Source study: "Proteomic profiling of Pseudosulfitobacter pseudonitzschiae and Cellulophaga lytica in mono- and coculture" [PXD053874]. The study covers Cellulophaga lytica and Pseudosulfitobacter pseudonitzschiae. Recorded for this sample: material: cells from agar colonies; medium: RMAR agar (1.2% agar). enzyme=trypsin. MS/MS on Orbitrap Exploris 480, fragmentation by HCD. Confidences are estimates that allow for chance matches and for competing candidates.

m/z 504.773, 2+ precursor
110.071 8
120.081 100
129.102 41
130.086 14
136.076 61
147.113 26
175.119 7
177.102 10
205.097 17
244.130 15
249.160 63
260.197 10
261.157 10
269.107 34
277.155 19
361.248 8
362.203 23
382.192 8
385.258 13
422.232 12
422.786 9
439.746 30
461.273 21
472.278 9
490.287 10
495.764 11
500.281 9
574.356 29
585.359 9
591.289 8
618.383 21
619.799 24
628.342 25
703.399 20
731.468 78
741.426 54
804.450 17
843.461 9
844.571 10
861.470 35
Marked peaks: 147.113 y1 +K, 261.157 y2 +N, 362.203 y3 +T, 461.273 y4 +V, 574.356 y5 +I, 703.399 y6 +E, 804.450 y7 +T, 861.470 y8 +G, 205.097 b2 +FG, 129.102 y1-H2O, 130.086 y1-NH3, 244.130 y2-NH3, 843.461 y8-H2O, 422.232 y8-H2O^2, 177.102 a2, 495.764 precursor-H2O^2, 120.081 imm(F)
Candidates: {"FGTEIVTNK": "99%"}
Modifications: none
Monoisotopic mass: 1007.5288 Da
Matched intensity: 44%
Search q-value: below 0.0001
Stretches of unproven order: none